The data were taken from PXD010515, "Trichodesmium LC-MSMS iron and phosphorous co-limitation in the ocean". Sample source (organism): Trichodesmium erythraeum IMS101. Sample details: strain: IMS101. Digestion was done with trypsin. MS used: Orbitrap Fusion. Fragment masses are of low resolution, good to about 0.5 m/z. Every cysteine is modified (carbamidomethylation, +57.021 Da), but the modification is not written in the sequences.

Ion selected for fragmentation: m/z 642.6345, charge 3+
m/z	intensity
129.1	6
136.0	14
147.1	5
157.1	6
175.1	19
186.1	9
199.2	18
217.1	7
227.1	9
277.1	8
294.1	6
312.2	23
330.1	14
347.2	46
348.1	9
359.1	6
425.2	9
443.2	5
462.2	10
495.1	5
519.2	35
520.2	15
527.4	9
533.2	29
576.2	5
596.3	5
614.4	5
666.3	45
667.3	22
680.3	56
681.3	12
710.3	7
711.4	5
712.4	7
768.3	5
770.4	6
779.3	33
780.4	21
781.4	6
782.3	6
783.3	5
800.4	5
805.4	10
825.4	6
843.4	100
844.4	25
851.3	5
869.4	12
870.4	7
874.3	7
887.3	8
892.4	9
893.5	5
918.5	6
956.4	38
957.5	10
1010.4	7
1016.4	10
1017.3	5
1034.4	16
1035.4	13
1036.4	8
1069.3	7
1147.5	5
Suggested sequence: EGSGKPEDSFILFGDGDR 98%
Molecular formula: C83H124N22O31; Monoisotopic mass: 1924.8803 Da; Explained intensity: 35%; Bond coverage: 9 of 17; Organism: Trichodesmium erythraeum; Measured neutral mass: 1924.882 Da
Explained peaks:
* 175.1 = y(1)
* 347.2 = y(3)
* 462.2 = y(4)
* 519.2 = y(5)
* 666.3 = y(6)
* 779.3 = y(7)
* 892.4 = y(8)
* 800.4 = b(8)
* 887.3 = b(9)
* 1034.4 = b(10)
* 1147.5 = b(11)
* 157.1 = y(1)-H2O
* 330.1 = y(3)-NH3
* 869.4 = b(9)-H2O
* 1016.4 = b(10)-H2O
* 780.4 = y(7) isotope
* 893.5 = y(8) isotope
* 1017.3 = b(10)-H2O isotope
* 1035.4 = b(10) isotope